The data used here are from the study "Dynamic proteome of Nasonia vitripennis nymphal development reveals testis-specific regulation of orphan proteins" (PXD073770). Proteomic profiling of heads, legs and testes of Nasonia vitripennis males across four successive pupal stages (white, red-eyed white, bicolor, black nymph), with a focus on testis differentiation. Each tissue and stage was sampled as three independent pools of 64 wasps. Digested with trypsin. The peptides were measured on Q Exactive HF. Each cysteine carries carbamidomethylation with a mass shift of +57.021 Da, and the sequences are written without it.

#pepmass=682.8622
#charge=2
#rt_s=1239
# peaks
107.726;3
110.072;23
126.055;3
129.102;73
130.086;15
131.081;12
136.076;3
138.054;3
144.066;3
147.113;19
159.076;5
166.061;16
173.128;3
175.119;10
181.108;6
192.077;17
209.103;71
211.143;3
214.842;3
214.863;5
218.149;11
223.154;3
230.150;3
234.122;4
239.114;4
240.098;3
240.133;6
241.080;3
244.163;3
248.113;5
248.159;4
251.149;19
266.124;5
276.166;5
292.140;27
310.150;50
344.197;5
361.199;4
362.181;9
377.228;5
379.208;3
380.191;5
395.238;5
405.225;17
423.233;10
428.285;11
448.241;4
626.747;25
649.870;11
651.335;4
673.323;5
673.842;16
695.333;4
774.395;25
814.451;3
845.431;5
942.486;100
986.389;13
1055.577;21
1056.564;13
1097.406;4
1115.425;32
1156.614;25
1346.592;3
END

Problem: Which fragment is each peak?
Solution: 147.113 -> y1 +K; 248.159 -> y2 +T; 448.241 -> y4 +AE; 774.395 -> y7 +PTQ; 845.431 -> y8 +A; 942.486 -> y9 +P; 1055.577 -> y10 +L; 1156.614 -> y11 +T; 209.103 -> b2 +AH; 310.150 -> b3 +T; 423.233 -> b4 +L; 129.102 -> y1-H2O; 130.086 -> y1-NH3; 230.150 -> y2-H2O; 292.140 -> b3-H2O; 405.225 -> b4-H2O; 181.108 -> a2; 395.238 -> a4; 211.143 -> internal LP; 239.114 -> internal HT; 110.072 -> immonium H

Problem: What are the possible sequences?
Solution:
  AHTLPAPTQAETK (99%)

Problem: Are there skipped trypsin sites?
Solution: No missed sites.